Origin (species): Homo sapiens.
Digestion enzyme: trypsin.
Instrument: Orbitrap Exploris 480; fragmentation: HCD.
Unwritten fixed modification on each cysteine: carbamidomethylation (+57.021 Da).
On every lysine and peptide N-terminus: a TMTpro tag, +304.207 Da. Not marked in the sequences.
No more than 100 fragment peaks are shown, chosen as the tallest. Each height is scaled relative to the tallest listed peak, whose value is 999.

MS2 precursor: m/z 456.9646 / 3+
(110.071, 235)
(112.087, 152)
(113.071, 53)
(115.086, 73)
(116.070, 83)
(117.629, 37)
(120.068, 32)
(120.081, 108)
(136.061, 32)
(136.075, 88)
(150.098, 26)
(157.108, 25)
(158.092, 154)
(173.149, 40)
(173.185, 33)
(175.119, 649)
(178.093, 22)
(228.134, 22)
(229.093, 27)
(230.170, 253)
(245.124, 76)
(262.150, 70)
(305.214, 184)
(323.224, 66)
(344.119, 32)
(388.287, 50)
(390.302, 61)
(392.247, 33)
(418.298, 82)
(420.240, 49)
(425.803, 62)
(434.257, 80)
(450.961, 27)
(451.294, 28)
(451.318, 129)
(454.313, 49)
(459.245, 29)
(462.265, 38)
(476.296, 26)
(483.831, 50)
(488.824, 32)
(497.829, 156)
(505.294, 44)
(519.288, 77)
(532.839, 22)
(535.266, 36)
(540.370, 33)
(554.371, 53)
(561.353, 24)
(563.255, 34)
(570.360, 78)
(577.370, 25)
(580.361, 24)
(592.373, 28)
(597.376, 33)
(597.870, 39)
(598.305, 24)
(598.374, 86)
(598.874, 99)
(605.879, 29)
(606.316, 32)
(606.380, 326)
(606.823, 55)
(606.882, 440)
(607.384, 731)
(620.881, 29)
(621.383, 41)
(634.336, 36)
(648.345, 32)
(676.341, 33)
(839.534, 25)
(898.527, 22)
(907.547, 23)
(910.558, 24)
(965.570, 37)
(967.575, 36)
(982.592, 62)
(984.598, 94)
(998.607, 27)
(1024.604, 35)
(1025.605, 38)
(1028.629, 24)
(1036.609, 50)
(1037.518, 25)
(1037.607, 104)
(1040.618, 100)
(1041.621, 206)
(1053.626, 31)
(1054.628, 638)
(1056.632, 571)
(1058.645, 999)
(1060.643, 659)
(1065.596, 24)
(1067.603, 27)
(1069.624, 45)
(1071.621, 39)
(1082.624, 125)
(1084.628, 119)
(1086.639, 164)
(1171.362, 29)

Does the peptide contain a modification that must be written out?
None to report.

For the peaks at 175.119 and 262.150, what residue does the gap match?
The gap equals 87.031 and corresponds to serine (S), which has a residue mass of 87.032.

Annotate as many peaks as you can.
y(1) 175.12, y(2) 262.15, y(4) 462.27, y(5) 519.29, y(6)++ 476.30, b(1) 418.30, b(2)++ 425.80, b(3)++ 454.31, b(4)++ 497.83, b(5)++ 554.37, y(1)-H2O 157.11, y(1)-NH3 158.09, y(2)-NH3 245.12, b(4)-H2O++ 488.82, a(1) 390.30, parent-H2O+++ 450.96, Imm-R-NH3 112.09, whole tag 305.21, parent-H2O+++ M+1 451.29

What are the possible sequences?
- LKGSLSR (prob. 99%)

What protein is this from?
NADH dehydrogenase [ubiquinone] flavoprotein 1, mitochondrial (NDUFV1, P49821), residues 53 to 59.

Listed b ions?
b1, b2, b3, b4 and b5.

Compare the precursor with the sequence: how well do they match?
Using the theoretical m/z of 456.9655, one obtains an error of -1.9 ppm.